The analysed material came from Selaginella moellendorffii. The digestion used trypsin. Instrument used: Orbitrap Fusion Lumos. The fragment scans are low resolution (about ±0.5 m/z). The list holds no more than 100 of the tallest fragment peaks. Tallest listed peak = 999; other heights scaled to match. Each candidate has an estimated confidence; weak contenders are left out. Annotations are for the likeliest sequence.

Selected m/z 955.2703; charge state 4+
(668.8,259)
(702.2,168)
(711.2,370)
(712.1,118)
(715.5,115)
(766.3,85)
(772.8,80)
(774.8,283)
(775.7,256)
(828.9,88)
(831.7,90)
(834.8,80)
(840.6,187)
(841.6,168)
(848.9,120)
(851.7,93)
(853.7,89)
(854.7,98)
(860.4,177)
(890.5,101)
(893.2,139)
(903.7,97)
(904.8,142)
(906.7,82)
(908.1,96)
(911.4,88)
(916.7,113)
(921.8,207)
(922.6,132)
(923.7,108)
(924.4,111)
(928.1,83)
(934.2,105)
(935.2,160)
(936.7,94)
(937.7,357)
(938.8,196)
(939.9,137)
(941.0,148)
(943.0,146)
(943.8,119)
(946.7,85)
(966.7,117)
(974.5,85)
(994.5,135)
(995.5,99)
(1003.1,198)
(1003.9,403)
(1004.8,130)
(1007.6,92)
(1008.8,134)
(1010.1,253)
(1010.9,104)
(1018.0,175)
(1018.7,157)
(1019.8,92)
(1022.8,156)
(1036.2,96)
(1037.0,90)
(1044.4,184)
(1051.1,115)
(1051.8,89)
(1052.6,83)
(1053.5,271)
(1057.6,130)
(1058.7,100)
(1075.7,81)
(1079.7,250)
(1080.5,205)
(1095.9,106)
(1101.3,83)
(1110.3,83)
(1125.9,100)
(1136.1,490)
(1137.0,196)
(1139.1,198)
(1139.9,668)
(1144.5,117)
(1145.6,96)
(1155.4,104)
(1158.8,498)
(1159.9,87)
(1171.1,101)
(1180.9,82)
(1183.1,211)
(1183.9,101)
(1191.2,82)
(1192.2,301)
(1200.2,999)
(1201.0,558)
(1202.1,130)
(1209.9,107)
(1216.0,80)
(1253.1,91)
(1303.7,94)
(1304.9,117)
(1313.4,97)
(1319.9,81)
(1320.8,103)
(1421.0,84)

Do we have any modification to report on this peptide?
No modification to report.

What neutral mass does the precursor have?
The neutral mass is 3817.052 Da, from (m/z − 1.00728) × 4.

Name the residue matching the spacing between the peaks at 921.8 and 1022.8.
It works out to 101.0, which fits threonine (T) (residue mass 101.0).

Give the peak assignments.
921.8 → y8
1022.8 → y9
711.2 → y13 2+
1018.0 → y19 2+
1053.5 → y20 2+
1319.9 → y25 2+
853.7 → b8
1180.9 → b11
936.7 → b18 2+
994.5 → b19 2+
1136.1 → b22 2+
1421.0 → y13 or b14-NH3
922.6 → y8 M+1

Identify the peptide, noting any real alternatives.
KALLQDIAIITGAEYIASDLGLKPETATFEQLGTAR
Reliability: confident, 99%

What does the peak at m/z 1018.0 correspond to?
m/z: 1018.0 | Ion: y19 2+ | Description: the last 19 residues (SDLGLKPETATFEQLGTAR), charge 2+

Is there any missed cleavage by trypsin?
The chain stayed uncut after K1, which makes 1.

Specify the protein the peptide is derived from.
RuBisCO large subunit-binding protein subunit alpha, chloroplastic (SELMODRAFT_104038, D8RRA0), residues 290 to 325.